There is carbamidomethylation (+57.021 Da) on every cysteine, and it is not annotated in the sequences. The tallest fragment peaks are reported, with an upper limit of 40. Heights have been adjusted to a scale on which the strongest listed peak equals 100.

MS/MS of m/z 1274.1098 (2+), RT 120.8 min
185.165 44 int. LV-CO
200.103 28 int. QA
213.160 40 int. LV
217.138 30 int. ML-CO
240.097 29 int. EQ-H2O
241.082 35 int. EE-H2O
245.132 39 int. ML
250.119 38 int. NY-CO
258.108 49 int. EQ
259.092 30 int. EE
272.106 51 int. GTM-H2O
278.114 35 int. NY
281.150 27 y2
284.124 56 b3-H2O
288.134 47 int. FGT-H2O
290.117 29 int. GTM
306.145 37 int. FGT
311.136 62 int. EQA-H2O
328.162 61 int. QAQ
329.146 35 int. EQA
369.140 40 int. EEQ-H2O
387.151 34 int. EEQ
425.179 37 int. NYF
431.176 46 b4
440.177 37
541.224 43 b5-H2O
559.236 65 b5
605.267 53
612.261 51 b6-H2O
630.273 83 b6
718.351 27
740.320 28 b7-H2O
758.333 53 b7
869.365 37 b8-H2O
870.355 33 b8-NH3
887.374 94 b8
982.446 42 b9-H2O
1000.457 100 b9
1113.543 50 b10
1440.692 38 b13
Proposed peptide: ATEEQAQELLNNVNYFGTMLVY (prob. 0.90)
Chemical formula: C113H171N27O38S
Calculated monoisotopic mass: 2546.1999 Da
Mass error: +2.0 ppm
Organism: Staphylococcus aureus

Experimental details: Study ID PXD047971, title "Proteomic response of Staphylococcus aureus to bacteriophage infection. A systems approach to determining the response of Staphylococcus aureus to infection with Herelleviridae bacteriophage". Source species: Staphylococcus aureus. Sample conditions: strain: SA191REV (sequence type 239); material: cells; medium: LB. Protein cleavage by trypsin. The instrument used was Q Exactive HF.